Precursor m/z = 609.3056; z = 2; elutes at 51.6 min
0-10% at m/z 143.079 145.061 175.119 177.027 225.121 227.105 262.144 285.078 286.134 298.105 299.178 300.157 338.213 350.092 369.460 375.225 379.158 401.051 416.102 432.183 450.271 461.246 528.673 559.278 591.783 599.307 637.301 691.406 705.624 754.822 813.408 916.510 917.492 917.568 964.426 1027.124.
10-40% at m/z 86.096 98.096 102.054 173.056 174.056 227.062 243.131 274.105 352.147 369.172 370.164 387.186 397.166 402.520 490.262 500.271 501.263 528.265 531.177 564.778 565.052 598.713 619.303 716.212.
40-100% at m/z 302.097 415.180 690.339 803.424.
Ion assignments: y6 690.339 | b4 415.180 | y7 803.424 | b3 302.097 | b5 528.265 | y5 619.303 | a5 500.271 | b2 173.056 | y4 490.262 | imm(L/I) 86.096 | a3 274.105 | imm(E) 102.054 | a4 387.186 | int GEL 300.157 | y8 916.510 | y1 175.119 | a2 145.061 | b6 599.307
First choice: N[Deamidated]GELIAEDSIR
Probability: 0.98
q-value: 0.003 | Neutral mass: 1216.597 Da

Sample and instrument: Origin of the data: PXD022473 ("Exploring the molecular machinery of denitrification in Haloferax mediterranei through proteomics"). The material is from Haloferax mediterranei ATCC 33500. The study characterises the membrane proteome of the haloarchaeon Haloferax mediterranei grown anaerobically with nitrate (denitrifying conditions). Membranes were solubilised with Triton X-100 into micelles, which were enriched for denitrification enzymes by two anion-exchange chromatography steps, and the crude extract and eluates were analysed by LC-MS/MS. Sample conditions: strain: R-4 (ATCC 33500); material: membrane fraction (detergent micelles); genotype: wild type; treatment: anaerobic with 50 mM nitrate (denitrifying); time: 6 days anaerobic incubation; medium: 20% salt water with 0.5% yeast extract; extract: Triton X-100 solubilised membrane proteins; method: reversed-phase peptide LC, positive ESI QTOF, Auto MS/MS. The digestion used trypsin. Tandem mass spectra were obtained by CID.